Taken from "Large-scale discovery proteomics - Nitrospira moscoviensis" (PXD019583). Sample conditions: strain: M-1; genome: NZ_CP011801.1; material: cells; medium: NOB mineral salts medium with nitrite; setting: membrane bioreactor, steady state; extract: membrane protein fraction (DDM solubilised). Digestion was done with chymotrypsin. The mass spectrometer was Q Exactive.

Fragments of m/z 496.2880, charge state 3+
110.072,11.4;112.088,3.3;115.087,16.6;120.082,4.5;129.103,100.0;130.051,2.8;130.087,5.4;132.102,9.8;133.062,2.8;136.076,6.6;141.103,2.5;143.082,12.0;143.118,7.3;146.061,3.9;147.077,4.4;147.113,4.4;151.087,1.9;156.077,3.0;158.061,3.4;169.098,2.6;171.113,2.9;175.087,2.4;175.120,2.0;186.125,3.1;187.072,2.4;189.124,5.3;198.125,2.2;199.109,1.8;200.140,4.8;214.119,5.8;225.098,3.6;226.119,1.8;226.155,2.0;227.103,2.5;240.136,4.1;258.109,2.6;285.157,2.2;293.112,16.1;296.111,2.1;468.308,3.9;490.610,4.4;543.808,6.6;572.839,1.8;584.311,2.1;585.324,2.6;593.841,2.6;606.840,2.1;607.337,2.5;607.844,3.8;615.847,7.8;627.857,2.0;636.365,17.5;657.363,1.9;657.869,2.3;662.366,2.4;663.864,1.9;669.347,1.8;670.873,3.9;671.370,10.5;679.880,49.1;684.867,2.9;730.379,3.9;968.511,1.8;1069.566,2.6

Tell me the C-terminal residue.
Q, that is, glutamine.

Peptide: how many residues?
It contains 13 residues.

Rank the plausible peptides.
KSGKTVRQVAREQ
P(correct): 99%

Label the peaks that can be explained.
{"679.880": "y12++", "636.365": "y11++", "671.370": "y12-NH3++", "543.808": "y9++", "490.610": "parent-NH3+++", "147.077": "y1", "670.873": "y12-H2O++", "730.379": "y6", "607.844": "y10++", "112.088": "Imm-R-NH3", "130.051": "y1-NH3", "1069.566": "y9-NH3", "258.109": "y2-H2O", "198.125": "b2-H2O", "584.311": "y5-H2O", "627.857": "y11-NH3++", "199.109": "b2-NH3"}

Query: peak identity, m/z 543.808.
The signal at m/z 543.808 is annotated y9++: the last 9 residues (TVRQVAREQ), charge 2+.

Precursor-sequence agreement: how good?
The m/z should be 496.2865 in theory, so the error is +3.1 ppm.